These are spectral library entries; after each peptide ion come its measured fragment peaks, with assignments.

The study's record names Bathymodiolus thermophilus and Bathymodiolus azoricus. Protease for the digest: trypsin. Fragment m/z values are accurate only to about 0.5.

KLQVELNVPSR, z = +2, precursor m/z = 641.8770
305.20|0.12
333.19|0.09
359.27|0.38 y3
420.29|0.20
458.31|0.14 y4
461.27|0.15
469.25|0.11 b4
490.23|0.09
512.57|0.16
518.32|0.31
529.36|0.13
533.26|0.13
542.30|0.09
544.41|0.22
556.34|0.18
572.51|0.19 y5
593.53|0.19
598.32|0.09 b5
600.79|0.14
601.55|1.00
602.42|0.10
612.38|0.11
623.33|0.47
624.22|0.18
625.09|0.11
629.89|0.11
632.36|0.46
632.97|0.47 p-H2O++
633.66|0.43
675.13|0.16
681.27|0.53
682.42|0.14
685.56|0.26 y6
722.69|0.08
731.46|0.14
737.45|0.15
738.38|0.23
749.23|0.08
764.37|0.61
765.49|0.21
795.61|0.21
801.49|0.10
814.51|0.39 y7
815.57|0.11 y7 isotope
835.39|0.35
836.52|0.11
862.51|0.18
879.70|0.36
880.67|0.10
888.43|0.37
889.23|0.37
913.56|0.39 y8
914.67|0.15 y8 isotope
924.61|0.19 b8
948.55|0.09
949.49|0.08
977.37|0.09
1023.55|0.08
1041.67|0.33 y9
1042.77|0.13 y9 isotope
1078.30|0.14
1079.51|0.11
1154.56|0.27
1155.70|0.10
Certainty: high

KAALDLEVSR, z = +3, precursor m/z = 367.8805
129.07|0.09
175.30|0.13 y1
181.18|0.12 y3++
236.86|0.08
245.73|0.16 y4++
246.39|0.05
262.26|0.28 y2
264.31|0.06
272.27|0.16
283.65|0.05
287.39|0.11
289.25|0.09
293.02|0.13
299.10|0.07
302.31|0.11 y5++
306.74|0.14 b6++
309.36|0.06
311.33|0.25
311.94|0.05
335.32|0.07
339.38|0.10
339.99|0.12
341.59|0.08
348.42|0.09
349.40|0.10
350.16|0.06
351.03|0.10
352.01|0.05
353.09|0.06
355.10|0.06
356.02|0.24
357.11|0.12
358.55|0.94
359.40|0.29
361.26|1.00 y3
362.41|0.08 y3 isotope
384.44|0.08 b4
395.17|0.06
400.38|0.07
402.35|0.09
420.86|0.10 b8++
429.95|0.08
441.91|0.06
449.70|0.07
451.14|0.26
456.55|0.06
464.34|0.05 b9++
465.49|0.43
472.30|0.12 y4-H2O
483.34|0.06
484.37|0.07
489.28|0.10
490.39|0.44 y4
495.27|0.05
499.45|0.49 b5
500.35|0.06 b5 isotope
524.43|0.12
527.42|0.07
530.56|0.05
601.32|0.06
612.36|0.35 b6
621.34|0.31
622.50|0.05
741.34|0.12 b7
Certainty: high

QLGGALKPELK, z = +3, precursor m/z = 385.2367
129.14|0.03 y1-H2O
174.16|0.02
175.30|0.01
185.18|0.05
197.15|0.03
213.13|0.04
224.23|0.02
225.22|0.04
242.30|0.03
243.74|0.03
260.29|0.32 y2
261.27|0.03
307.79|0.04 y5++
326.24|0.11
326.97|0.02
335.21|0.01
339.36|0.02
340.54|0.01
345.98|0.07
346.61|0.03
349.15|0.01
355.27|0.09 y6-H2O++
356.24|0.02
363.30|0.02
364.52|0.06
367.22|0.04
368.59|0.02
369.82|0.03
373.25|0.09
375.59|0.02
376.38|0.07
379.40|0.99 p-H2O+++
380.28|0.01
399.78|0.02 y7++
409.20|0.02
410.23|0.03
428.73|0.01
429.95|0.07
436.70|0.03
439.02|0.63 b9-H2O++
442.54|1.00
443.75|0.02
447.83|0.08
448.54|0.03
456.92|0.21 y9++
457.54|0.04
464.13|0.02
468.31|0.02
469.51|0.05
475.64|0.05
481.04|0.06
481.79|0.01
483.51|0.01
486.46|0.14 y4
487.44|0.03 y4 isotope
495.63|0.03
500.03|0.01
504.38|0.02
513.53|0.02
522.33|0.17 b6-H2O
523.31|0.07
569.01|0.62
575.88|0.01
668.11|0.02
Certainty: high

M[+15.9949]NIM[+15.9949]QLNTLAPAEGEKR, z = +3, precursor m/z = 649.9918
262.04|0.06
303.30|0.08 y2
375.28|0.12 b3
393.93|0.29 y7++
429.52|0.15 y8++
480.98|0.08
489.64|0.15 b8++
510.19|0.06
527.18|0.05
533.41|0.04
536.28|0.05 y10++
537.17|0.08
537.82|0.07
563.11|0.06
566.61|0.06
573.09|0.04
583.45|0.05
585.38|0.06
586.38|0.05
587.23|0.04
588.07|0.07
589.69|0.04
592.60|0.07
593.65|0.12 y11++
601.68|0.04
606.50|0.06
607.70|0.07
617.45|0.06
618.46|0.08 y5
621.49|0.05
623.07|0.32
625.73|0.08
626.40|0.03
627.81|0.07
628.94|0.52
630.28|0.07
631.38|0.17
632.41|0.29 b5-H2O
633.31|0.11
637.15|0.05
637.94|0.15
638.76|0.11
640.31|0.24
641.16|0.29 y12-H2O++
689.34|0.06
705.53|0.06
714.10|0.15 y13++
755.80|0.07
763.32|0.05
778.26|0.06
786.48|0.47 y7
787.62|1.00 y14++
794.43|0.04
812.17|0.05
842.83|0.06
844.23|0.33 y15++
857.46|0.14 y8
900.82|0.07
901.54|0.06
906.66|0.19
960.35|0.06
978.29|0.04
1145.42|0.04
1162.37|0.06
Certainty: high

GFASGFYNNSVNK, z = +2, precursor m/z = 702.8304
261.19|0.19 y2
276.20|0.07 b3
360.39|0.06
363.17|0.11 b4
402.34|0.07
420.27|0.08 b5
447.39|0.16 y4
521.73|0.06 y9++
549.40|0.34
561.31|0.17 y5
565.30|0.17 y10++
567.26|0.30 b6
579.63|0.40
580.48|0.07
592.18|0.16
600.87|0.48 y11++
601.53|0.06
637.33|0.06
662.49|0.12
665.98|0.07
669.86|0.07
672.12|0.08
673.06|0.07
674.44|0.08 y12++
675.42|0.48 y6
676.33|0.10 y6 isotope
677.05|0.10
680.29|0.09
681.86|0.06
684.62|0.44
685.58|0.63
688.29|0.07
689.92|0.10
691.03|0.11
692.76|0.26
693.83|1.00 p-H2O++
694.49|0.26
712.34|0.14 b7-H2O
730.28|0.07 b7
804.96|0.07
826.20|0.08
838.37|0.91 y7
844.14|0.08
845.15|0.06
860.54|0.07
940.44|0.06 b9-H2O
941.28|0.07
953.55|0.07
958.16|0.15
985.51|0.48 y8
1027.55|0.07 b10-H2O
1042.45|0.61 y9
1045.52|0.06 b10
1109.40|0.06
1126.28|0.09
1127.35|0.16
1129.48|0.61 y10
1130.63|0.06 y10 isotope
1144.49|0.21 b11
1157.56|0.43
1158.53|0.21
1159.33|0.07
1200.48|0.07 y11
1258.13|0.09
Certainty: high

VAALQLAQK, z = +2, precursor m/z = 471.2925
170.02|0.17
171.12|0.20 b2
218.11|0.15
242.13|0.13 b3
244.19|0.10
246.04|0.29
271.08|0.08
275.26|0.11 y2
303.09|0.10
346.41|0.09
355.24|0.08 b4
361.30|0.17
365.21|0.08
370.20|0.12
376.28|0.17
386.08|0.45 y7++
395.30|0.19
399.16|0.07
413.91|0.07
416.20|0.25
439.07|0.14
450.00|0.14
452.48|0.15
453.51|0.19
454.27|0.15
456.42|0.08
458.37|0.08
459.32|0.36 y4
461.69|0.75
462.49|0.67
464.92|0.18
483.17|0.08
494.35|0.16
497.57|0.08
524.39|0.51
525.33|0.17
546.27|0.10
562.41|0.09
565.56|0.16
566.48|0.08
570.44|0.10
571.56|0.16
579.19|0.09
587.45|0.31 y5
588.68|0.09
597.75|0.25
598.69|0.29
637.34|0.10
642.48|0.29
643.49|0.13
657.34|0.73
658.51|0.23
665.33|0.10
667.51|0.11 b7
694.43|1.00
695.43|0.50
696.51|0.13
700.57|0.15 y6
712.52|0.14
713.47|0.19
770.31|0.15
771.49|0.70 y7
795.34|0.29
827.62|0.10
Certainty: high